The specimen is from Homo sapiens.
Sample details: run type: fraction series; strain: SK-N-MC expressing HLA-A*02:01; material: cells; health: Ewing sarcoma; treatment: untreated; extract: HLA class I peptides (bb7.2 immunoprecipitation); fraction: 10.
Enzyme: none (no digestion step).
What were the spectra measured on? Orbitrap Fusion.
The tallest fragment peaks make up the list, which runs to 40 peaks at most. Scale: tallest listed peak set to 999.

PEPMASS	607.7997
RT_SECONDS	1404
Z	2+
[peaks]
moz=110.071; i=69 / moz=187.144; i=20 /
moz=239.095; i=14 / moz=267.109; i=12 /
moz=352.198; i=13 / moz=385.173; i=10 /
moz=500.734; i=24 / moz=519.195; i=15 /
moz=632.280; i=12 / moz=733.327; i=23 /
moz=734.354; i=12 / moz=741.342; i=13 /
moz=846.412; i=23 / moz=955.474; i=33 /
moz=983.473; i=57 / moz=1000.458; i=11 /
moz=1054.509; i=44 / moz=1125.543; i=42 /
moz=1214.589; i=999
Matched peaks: 734.354 is y7+; 1000.458 is y9+ +HE; 500.734 is y9++; 352.198 is b3+ +TIH; 733.327 is b6+ +EHD; 846.412 is b7+ +L; 983.473 is b8+ +H; 1054.509 is b9+ +A; 1125.543 is b10+ +A; 187.144 is a2+; 955.474 is a8+; 1214.589 is p+; 519.195 is internal HEHD; 110.071 is immonium H
ID: TIHEHDLHAAA
Assignment confidence: 99%
Mods: none
Elemental formula: C52H79N17O17
Precursor error: +0.7 ppm
Intensity explained: 96%
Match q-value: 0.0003
Neutral mass: 1213.585 Da
Stretches of unproven order: T1-I2, H5-D6